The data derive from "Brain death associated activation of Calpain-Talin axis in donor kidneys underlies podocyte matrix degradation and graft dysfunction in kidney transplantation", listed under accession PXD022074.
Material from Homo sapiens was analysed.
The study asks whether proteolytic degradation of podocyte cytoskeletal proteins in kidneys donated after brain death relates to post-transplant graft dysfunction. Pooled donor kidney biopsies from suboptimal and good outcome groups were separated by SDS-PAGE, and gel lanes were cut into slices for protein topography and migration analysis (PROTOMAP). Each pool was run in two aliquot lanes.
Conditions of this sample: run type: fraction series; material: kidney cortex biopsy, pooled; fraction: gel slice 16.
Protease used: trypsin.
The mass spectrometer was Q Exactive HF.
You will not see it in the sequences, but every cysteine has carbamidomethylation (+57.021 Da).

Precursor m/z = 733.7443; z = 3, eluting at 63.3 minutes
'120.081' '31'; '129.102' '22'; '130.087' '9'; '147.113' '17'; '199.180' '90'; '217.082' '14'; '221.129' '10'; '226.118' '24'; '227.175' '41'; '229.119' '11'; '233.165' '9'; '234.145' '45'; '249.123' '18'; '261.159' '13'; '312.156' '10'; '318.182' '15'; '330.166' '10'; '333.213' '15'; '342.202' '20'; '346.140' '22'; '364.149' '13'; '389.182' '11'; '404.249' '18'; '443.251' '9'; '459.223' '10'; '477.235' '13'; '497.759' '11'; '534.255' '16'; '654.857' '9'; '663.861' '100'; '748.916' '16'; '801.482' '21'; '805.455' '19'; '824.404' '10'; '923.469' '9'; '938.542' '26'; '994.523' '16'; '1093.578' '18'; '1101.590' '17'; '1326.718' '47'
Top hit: ILDTFLGLPQYHGLQVAVSK (very strong)
Chemical formula: C103H163N25O28
Precursor mass error: +0.5 ppm
Matched intensity: 87%
Bond coverage: 12 of 19
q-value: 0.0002
Neutral mass: 2198.211 Da
Residues whose order the peaks leave open: G7-L8, P9-Y11, G13-V16
Labelled peaks: 663.861 -> y(12)(2+), 199.180 -> a(2), 1326.718 -> y(12), 234.145 -> y(2), 227.175 -> b(2), 120.081 -> Imm-F, 938.542 -> y(9), 226.118 -> internal-PQ, 346.140 -> internal-DTF-H2O, 129.102 -> y(1)-H2O, 801.482 -> y(8), 342.202 -> b(3), 805.455 -> y(15)(2+), 404.249 -> y(4), 249.123 -> internal-TF, 147.113 -> y(1), 748.916 -> y(14)(2+), 333.213 -> y(3), 318.182 -> internal-FLG, 217.082 -> internal-DT, 364.149 -> internal-DTF, 261.159 -> internal-FL, 477.235 -> internal-LDTF, 389.182 -> internal-PQY, 229.119 -> internal-LD, 312.156 -> internal-LDT-H2O, 221.129 -> internal-TF-CO, 330.166 -> internal-LDT, 130.087 -> y(1)-NH3, 654.857 -> y(12)-H2O(2+), 443.251 -> b(4), 233.165 -> internal-FL-CO